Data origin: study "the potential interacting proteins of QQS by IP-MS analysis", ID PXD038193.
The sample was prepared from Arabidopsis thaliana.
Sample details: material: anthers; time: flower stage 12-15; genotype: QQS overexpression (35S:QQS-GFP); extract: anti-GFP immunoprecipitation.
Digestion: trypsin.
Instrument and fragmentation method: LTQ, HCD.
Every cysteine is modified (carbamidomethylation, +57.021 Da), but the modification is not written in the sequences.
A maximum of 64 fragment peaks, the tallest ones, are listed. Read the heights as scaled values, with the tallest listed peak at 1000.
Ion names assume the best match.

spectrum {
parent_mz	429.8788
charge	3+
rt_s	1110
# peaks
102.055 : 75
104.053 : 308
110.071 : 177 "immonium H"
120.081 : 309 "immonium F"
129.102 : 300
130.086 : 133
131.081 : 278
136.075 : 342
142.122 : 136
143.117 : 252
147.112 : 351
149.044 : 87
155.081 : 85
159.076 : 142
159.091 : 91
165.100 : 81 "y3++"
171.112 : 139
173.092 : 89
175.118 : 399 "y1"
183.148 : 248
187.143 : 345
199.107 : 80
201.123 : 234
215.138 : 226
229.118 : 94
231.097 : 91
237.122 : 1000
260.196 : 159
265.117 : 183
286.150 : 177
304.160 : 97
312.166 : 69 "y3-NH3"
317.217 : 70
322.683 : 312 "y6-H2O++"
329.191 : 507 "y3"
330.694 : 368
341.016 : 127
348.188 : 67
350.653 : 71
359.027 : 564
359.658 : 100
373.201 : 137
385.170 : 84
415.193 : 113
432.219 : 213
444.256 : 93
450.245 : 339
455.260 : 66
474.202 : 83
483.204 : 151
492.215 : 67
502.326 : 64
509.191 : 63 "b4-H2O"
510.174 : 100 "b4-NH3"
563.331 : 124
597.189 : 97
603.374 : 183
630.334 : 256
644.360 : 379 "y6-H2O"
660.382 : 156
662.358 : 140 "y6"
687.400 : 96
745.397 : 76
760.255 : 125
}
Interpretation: QCTHVSFVPGR
How sure: more likely than not
Competing matches: none